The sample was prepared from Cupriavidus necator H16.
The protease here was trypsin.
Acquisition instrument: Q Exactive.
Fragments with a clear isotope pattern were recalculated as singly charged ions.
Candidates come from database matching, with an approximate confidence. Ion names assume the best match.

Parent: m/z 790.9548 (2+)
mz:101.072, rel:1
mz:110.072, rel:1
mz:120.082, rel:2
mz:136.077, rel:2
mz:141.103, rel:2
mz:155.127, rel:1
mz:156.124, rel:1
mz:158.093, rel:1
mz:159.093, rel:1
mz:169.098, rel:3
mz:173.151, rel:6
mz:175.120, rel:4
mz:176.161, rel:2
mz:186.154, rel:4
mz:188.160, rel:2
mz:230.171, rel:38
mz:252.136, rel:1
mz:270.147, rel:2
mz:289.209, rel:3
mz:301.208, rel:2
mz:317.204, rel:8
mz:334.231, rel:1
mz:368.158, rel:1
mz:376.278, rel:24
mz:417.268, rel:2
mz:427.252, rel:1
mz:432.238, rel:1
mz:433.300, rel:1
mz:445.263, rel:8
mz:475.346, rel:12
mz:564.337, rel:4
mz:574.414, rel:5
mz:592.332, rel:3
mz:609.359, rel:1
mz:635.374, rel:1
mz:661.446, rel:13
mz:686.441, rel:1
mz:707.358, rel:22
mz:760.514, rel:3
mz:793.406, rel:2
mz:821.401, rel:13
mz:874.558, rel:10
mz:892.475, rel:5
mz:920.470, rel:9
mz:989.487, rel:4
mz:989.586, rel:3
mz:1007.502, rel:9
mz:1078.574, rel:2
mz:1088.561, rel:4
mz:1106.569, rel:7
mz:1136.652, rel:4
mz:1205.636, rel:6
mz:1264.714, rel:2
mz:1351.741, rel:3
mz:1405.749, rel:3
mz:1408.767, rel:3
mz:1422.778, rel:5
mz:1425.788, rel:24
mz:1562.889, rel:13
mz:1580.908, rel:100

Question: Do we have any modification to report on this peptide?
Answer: Yes, it is modified: a TMT 6/10/11-plex tag on the N-terminus and a TMT 6/10/11-plex tag on K10.

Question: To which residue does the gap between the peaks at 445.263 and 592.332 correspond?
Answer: Spacing 147.069 -> phenylalanine (F), residue mass 147.068.

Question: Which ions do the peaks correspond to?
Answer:
101.072 → immonium Q
120.082 → immonium F
230.171 → cleaved tag
289.209 → a1
317.204 → b1
376.278 → y1
417.268 → a2
427.252 → b2-H2O
445.263 → b2
475.346 → y2
564.337 → a3
574.414 → y3
592.332 → b3
661.446 → y4
707.358 → b4
760.514 → y5
793.406 → a5
821.401 → b5
874.558 → y6
892.475 → a6
920.470 → b6
989.487 → b7-H2O
989.586 → y7
1007.502 → b7
1078.574 → a8
1088.561 → b8-H2O
1106.569 → b8
1136.652 → y8
1205.636 → b9
1264.714 → y9
1580.908 → p

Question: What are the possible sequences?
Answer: [TMT6plex]-SQFDNVSVVK[TMT6plex]
Confidence in the match: 99%
Lower-ranked matches: nothing close

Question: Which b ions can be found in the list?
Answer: b1, b2, b3, b4, b5, b6, b7, b8 and b9.

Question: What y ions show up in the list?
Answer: y1, y2, y3, y4, y5, y6, y7, y8 and y9.

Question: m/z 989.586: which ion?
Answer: m/z 989.586 represents y7, namely the last 7 residues (DNVSVVK), charge 1+.